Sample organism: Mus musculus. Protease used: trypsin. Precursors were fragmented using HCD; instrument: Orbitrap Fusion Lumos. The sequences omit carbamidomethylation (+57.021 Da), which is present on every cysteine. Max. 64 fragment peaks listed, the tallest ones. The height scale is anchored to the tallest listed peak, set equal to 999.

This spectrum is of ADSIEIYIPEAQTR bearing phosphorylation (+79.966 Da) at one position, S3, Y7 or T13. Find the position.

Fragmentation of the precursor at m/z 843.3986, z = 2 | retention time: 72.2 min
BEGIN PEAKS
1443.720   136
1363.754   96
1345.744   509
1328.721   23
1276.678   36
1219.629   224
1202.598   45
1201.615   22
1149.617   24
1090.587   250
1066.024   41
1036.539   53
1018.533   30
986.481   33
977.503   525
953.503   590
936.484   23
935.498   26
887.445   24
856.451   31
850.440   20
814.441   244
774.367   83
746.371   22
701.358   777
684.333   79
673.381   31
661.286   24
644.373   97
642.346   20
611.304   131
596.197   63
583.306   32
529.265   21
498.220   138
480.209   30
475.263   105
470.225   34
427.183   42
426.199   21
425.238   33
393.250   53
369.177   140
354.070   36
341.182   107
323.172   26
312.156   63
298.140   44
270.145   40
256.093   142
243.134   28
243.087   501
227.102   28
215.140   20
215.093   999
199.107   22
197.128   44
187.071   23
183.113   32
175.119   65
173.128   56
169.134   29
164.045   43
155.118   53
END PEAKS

Modification site S3, peptide ADS(ph)IEIYIPEAQTR. y8 at 977.503, y9 at 1090.587 and y10 at 1219.629 will fit S3 but will not fit Y7. S3, not T13, is consistent with y6 at 701.358, y8 at 977.503 and y9 at 1090.587.

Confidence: probable, 90%
Annotated peaks: 175.119 y1, 187.071 b2, 199.107 int. PE-28, 215.140 int. IE-28, 227.102 int. PE, 243.134 int. IE, 256.093 b3-98, 298.140 int. PEA, 354.070 b3, 369.177 b4-98, 426.199 int. PEAQ, 475.263 y4, 498.220 b5-98, 596.197 b5, 611.304 b6-98, 684.333 y6-17, 701.358 y6, 774.367 b7-98, 814.441 y7, 887.445 b8-98, 977.503 y8, 1090.587 y9, 1201.615 y10-18, 1202.598 y10-17, 1219.629 y10